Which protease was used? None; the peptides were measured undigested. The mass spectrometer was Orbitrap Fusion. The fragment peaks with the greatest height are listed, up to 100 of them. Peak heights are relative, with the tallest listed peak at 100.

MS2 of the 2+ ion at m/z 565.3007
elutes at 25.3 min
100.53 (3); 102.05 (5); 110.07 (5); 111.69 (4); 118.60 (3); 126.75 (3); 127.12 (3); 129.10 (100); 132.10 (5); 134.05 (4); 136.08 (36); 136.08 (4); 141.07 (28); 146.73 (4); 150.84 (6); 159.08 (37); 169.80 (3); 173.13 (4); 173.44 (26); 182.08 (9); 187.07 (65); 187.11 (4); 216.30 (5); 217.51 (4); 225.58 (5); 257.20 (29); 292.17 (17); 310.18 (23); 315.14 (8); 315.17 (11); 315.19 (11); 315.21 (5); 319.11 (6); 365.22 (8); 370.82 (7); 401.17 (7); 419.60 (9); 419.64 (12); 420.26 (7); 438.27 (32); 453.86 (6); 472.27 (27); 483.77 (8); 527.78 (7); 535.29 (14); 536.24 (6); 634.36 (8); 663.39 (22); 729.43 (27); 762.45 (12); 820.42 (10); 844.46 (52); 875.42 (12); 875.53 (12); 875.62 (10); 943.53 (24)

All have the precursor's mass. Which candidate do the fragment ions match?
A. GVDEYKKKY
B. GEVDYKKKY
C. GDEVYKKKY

Chosen: B (GEVDYKKKY). Matched ions (b and y): 7 for A, 11 for B and 7 for C.

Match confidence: confident, 99%
Identified fragments:
m/z 102.05: E immonium
m/z 136.08: Y immonium
m/z 159.08: a_2
m/z 182.08: y_1
m/z 187.07: b_2
m/z 257.20: KK internal
m/z 292.17: y_2-H2O
m/z 310.18: y_2
m/z 365.22: y_5^2
m/z 401.17: b_4
m/z 420.26: y_3-H2O
m/z 438.27: y_3
m/z 472.27: y_7^2
m/z 527.78: y_8-H2O^2
m/z 535.29: DYKK internal
m/z 729.43: y_5
m/z 820.42: b_7
m/z 844.46: y_6
m/z 943.53: y_7